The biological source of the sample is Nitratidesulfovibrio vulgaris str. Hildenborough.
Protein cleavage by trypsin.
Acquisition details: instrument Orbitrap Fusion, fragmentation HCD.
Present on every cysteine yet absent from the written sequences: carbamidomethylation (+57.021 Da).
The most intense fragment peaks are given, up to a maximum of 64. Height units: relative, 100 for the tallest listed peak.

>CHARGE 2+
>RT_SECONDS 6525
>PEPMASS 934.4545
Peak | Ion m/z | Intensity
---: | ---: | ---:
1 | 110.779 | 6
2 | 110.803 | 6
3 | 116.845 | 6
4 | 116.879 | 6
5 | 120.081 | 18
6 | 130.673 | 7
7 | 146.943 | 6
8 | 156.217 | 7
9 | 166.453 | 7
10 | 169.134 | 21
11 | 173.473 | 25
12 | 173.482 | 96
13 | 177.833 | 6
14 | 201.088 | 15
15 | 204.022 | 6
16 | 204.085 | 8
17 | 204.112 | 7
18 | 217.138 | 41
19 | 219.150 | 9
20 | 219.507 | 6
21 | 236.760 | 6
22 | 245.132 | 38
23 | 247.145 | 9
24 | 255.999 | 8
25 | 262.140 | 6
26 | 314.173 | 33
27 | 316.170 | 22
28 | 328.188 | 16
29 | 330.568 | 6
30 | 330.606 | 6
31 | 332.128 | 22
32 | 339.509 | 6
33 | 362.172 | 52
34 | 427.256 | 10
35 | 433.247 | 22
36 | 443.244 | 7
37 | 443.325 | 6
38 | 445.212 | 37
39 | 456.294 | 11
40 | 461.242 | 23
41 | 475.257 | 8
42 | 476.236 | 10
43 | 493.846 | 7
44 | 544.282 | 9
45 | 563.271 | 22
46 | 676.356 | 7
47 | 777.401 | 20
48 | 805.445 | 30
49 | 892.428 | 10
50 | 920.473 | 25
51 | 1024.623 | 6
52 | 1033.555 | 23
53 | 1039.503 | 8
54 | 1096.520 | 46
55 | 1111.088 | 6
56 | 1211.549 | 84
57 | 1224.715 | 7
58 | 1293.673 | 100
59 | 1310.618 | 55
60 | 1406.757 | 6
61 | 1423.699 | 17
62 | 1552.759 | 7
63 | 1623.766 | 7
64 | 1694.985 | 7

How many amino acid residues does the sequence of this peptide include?
Its length is 17 residues.

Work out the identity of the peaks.
262.140 [y2], 476.236 [y4], 563.271 [y5], 676.356 [y6], 777.401 [y7], 892.428 [y8], 1039.503 [y9], 1096.520 [y10], 1211.549 [y11], 1310.618 [y12], 1423.699 [y13], 1552.759 [y14], 1623.766 [y15], 245.132 [b2], 316.170 [b3], 445.212 [b4], 217.138 [a2], 314.173 [internal AEL], 328.188 [internal LVD], 332.128 [internal MAE], 120.081 [Imm-F]

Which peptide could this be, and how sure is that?
- IMAELVDGFDTLSDVDK [99%]

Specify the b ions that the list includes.
b2, b3 and b4.

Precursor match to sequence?
That is an error of +1.3 ppm, since the calculated m/z is 934.4533.

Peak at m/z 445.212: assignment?
You are looking at b4 at m/z 445.212, which corresponds to the first 4 residues (IMAE), charge 1+.

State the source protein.
Cytokinin riboside 5'-monophosphate phosphoribohydrolase (DVU_1529, Q72BV5), residues 23 to 39.